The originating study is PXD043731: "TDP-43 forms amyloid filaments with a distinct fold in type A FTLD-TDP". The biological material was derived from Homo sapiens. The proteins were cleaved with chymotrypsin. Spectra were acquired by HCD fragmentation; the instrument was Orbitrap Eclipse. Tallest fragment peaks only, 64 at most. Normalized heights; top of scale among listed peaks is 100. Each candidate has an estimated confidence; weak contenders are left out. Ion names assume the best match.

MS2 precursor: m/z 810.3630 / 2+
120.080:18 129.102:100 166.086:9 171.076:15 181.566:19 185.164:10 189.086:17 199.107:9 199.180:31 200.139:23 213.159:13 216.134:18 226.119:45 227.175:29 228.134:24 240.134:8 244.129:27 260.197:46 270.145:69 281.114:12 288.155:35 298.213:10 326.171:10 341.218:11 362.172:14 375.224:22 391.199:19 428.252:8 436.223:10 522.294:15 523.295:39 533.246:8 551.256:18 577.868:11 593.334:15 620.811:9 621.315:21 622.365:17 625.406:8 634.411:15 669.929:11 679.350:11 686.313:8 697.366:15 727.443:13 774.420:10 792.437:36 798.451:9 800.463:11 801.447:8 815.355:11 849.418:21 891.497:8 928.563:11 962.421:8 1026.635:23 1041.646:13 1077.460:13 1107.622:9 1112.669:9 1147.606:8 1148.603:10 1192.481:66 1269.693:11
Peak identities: y4 (428.252), b2 +ST (189.086), b6 (686.313), b7 +E (815.355), b8 +F (962.421), b9 +D (1077.460), b10 +D (1192.481), b2-18 (171.076), F immonium (120.080)
First choice: STRPEDEFDDPQAL, 90%
Formula: C68H102N18O28; Mass error: +0.2 ppm; Matched intensity: 14%; Bond coverage: 6 of 13; Cleavage: one end was not made by the enzyme; Order not shown by the fragments: S1-T2, R3-D6, P11-L14